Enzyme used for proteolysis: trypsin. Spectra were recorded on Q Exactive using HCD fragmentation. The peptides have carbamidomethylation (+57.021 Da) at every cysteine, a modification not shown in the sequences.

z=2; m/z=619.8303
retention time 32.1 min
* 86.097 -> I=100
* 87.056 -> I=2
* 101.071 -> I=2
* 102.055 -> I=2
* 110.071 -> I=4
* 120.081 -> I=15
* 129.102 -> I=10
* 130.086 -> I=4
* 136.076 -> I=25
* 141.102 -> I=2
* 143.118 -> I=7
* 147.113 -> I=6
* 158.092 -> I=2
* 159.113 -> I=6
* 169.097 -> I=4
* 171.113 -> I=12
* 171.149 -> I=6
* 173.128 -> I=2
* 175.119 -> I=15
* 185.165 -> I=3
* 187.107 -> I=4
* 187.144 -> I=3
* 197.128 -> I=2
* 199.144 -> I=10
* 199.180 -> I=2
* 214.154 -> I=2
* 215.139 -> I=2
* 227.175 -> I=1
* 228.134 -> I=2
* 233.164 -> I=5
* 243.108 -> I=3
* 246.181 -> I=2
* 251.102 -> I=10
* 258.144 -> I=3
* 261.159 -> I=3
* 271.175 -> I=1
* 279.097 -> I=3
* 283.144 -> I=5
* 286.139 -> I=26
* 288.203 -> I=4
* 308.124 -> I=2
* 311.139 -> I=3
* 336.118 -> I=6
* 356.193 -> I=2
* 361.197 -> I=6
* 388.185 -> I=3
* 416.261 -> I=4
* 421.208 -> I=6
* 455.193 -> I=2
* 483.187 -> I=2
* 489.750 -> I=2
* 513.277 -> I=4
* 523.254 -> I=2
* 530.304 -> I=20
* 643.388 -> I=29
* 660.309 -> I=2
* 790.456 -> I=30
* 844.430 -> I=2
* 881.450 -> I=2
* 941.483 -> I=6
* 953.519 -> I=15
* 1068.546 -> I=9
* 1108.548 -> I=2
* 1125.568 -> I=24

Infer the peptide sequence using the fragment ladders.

A neutral mass of 1237.646 Da follows from the precursor at m/z 619.8303 with charge 2+.

y ions read from the C-terminal end; the starting point is water plus a proton (19.018):
y1 175.119: +156.101 = R
y2 288.203: +113.084 = L/I
y3 416.261: +128.058 = Q
y4 530.304: +114.043 = N
y5 643.388: +113.084 = L/I
y6 790.456: +147.068 = F
y7 953.519: +163.063 = Y
y8 1068.546: +115.027 = D
y9 1125.568: +57.022 = G
From the end of the y ladder to the whole peptide (MH+): 113.09 = L/I

Starting from a proton (1.007), the b series reads from the N-terminus:
b2 171.113: +170.106 = possibly A + V, or G + L/I
b3 286.139: +115.026 = D

Match = IGDYFINQLR, mass (calc.) = 1237.646 Da. These steps cannot tell L from I.

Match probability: 99%
Fragment assignments: L/I immonium 86.097, N immonium 87.056, Q immonium 101.071, F immonium 120.081, Y immonium 136.076, a2 143.118, y1-17 158.092, b2 171.113, y1 175.119, internal-IN 228.134, internal-FI-28 233.164, internal-NQ 243.108, internal-DY-28 251.102, a3 258.144, internal-FI 261.159, y2-17 271.175, internal-DY 279.097, internal-YF-28 283.144, b3 286.139, y2 288.203, internal-YF 311.139, internal-GDY 336.118, internal-INQ 356.193, y3 416.261, internal-GDYF 483.187, y4-17 513.277, y4 530.304, y5 643.388, y6 790.456, y7 953.519, y8 1068.546, y9-17 1108.548, y9 1125.568